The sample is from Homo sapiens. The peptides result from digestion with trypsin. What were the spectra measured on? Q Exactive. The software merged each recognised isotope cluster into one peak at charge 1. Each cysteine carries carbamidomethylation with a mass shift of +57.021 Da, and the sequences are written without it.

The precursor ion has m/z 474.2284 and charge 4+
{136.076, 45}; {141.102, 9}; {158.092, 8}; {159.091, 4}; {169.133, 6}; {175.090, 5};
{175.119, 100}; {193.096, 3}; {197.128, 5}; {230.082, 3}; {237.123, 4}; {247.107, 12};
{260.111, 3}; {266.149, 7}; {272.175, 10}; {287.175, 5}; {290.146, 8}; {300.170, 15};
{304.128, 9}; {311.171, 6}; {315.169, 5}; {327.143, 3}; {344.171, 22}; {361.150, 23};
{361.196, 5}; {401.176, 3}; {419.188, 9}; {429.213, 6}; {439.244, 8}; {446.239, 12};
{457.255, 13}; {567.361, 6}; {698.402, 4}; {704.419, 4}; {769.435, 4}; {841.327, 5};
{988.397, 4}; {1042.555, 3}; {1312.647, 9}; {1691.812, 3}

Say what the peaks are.
* 175.12 = y(1) +R
* 290.15 = y(2) +D
* 419.19 = y(3) +E
* 841.33 = y(7)
* 988.40 = y(8) +F
* 1691.81 = y(14)
* 769.44 = b(7)
* 1312.65 = b(12)
* 158.09 = y(1)-NH3
* 401.18 = y(3)-H2O
* 175.09 = a(2)
* 136.08 = Imm-Y

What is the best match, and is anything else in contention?
  AMSRPIIHFGSDYEDR - 99%

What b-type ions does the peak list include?
b7 and b12.